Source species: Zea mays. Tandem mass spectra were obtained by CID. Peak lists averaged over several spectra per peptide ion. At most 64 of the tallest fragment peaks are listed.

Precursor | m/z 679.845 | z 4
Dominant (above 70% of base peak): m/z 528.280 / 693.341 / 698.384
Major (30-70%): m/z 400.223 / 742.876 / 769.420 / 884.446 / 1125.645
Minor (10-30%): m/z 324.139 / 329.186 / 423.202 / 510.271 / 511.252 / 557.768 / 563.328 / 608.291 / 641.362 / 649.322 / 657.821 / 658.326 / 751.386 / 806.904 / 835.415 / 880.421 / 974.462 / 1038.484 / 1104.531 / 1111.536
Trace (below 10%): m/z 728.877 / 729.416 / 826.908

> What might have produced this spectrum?
HWVTLNEPHTVAVQGYDAGLQAPGR
Match probability: 0.99

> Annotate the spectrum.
{"y(7)": 698.384, "y(5)": 528.280, "b(12)^2": 693.341, "y(9)": 884.446, "y(8)": 769.420, "y(4)": 400.223, "b(13)^2": 742.876, "b(11)^2 13C": 658.326, "y(3)": 329.186, "b(14)^2": 806.904, "b(2)": 324.139, "b(11)^2": 657.821, "b(15)^2": 835.415, "y(6)": 641.362, "b(7)": 880.421, "y(5)-NH3": 511.252, "b(17)^2": 974.462, "b(10)^2": 608.291, "b(6)": 751.386, "b(19)^2": 1038.484, "b(3)": 423.202, "y(11)": 1104.531, "b(9)^2": 557.768, "b(15)-NH3^2": 826.908}